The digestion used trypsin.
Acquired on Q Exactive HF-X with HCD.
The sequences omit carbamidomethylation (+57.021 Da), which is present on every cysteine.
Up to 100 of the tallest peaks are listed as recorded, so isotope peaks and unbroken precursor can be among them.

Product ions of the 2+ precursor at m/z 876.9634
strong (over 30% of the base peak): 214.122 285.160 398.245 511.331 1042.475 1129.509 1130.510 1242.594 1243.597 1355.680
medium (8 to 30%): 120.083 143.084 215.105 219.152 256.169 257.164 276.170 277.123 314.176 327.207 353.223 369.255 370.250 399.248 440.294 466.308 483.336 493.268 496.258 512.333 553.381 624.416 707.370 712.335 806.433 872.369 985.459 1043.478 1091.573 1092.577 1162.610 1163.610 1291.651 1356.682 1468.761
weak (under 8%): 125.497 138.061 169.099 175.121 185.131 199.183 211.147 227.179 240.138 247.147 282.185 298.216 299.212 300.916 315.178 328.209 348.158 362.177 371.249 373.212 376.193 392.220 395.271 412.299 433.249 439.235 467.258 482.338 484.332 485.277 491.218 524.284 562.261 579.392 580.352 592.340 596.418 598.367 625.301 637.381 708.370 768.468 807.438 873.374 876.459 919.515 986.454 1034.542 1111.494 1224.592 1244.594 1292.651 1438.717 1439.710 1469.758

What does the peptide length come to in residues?
17 amino acid residues.

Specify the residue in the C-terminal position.
R, arginine.

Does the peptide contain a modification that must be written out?
Nope.

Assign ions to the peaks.
ion	m/z
y1 +R	175.12
y2 +T	276.17
y3 +Y	439.24
y4 +G	496.26
y5 +E	625.30
y6 +S	712.34
y7 +C	872.37
y8 +L	985.46
y9 +G	1042.48
y10 +S	1129.51
y11 +L	1242.59
y12 +I	1355.68
y13 +L	1468.76
b2 +AA	143.08
b3 +A	214.12
b4 +A	285.16
b5 +L	398.25
b6 +I	511.33
b7 +L	624.42
b9 +SG	768.47
y10-H2O	1111.49
y11-H2O	1224.59
a4	257.16
a5	370.25
a6	483.34
a7	596.42
internal AL	185.13
internal LI-CO	199.18
internal LI	227.18
internal AAL	256.17
internal ALI	298.22
internal AAAL	327.21
internal AALI	369.26
internal AAAL iso1	328.21
b5 iso1	399.25
b6 iso1	512.33
y7 iso1	873.37
y8 iso1	986.45
y9 iso1	1043.48
y10 iso1	1130.51
y11 iso1	1243.60
y11 iso2	1244.59
y12 iso1	1356.68
y13 iso1	1469.76

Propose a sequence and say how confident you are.
1) AAAALILSGLCSEGYTR [high]
Likely interfering peptide: VDVFEAGDIVDVTGTSK (2+, m/z 876.45): b2 215.11, b3 314.18, y4 392.22, y5 493.27, y6 592.34, y7 707.37, y8 806.43, y11 1091.57, y12 1162.61, y13 1291.65, y14 1438.72